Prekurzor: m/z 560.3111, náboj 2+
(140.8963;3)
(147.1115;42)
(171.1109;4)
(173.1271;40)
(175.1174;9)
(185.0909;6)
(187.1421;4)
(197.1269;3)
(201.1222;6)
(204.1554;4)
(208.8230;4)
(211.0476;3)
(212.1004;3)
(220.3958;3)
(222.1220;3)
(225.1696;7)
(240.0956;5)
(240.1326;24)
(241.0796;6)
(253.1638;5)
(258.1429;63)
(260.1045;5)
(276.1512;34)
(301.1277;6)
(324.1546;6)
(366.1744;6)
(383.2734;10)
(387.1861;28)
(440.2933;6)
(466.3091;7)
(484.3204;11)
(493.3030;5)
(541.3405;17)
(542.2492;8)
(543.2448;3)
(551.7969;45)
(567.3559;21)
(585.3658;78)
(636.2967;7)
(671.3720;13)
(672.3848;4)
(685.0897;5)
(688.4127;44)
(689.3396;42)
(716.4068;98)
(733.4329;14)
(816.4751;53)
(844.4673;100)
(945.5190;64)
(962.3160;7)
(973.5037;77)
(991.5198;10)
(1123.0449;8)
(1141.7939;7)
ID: RLLTTMQEK
Conf.: 99%
Alternatives: nothing close
PTMs: none; Molecular formula: C47H86N14O15S; Monoisotopic mass: 1118.6118 Da; Precursor mass error: -3.7 ppm; Explained intensity: 62%; Bond coverage: 6 of 8; Precursor neutral mass: 1118.608 Da; Termini: one end was not made by the enzyme; Residues the ladder does not order: R1-L3
Ions assigned: y1 (147.1115) | b2-NH3 (253.1638) | y2-H2O (258.1429) | int(MQ) (260.1045) | y2 (276.1512) | b3 (383.2734) | y3-NH3 (387.1861) | b4-H2O (466.3091) | b4 (484.3204) | prec-NH3++ (551.7969) | b5-H2O (567.3559) | b5 (585.3658) | y5 (636.2967) | a6 (688.4127) | b6 (716.4068) | b7 (844.4673) | b8 (973.5037)

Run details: The analysed material came from Arabidopsis thaliana. The peptides result from digestion with trypsin.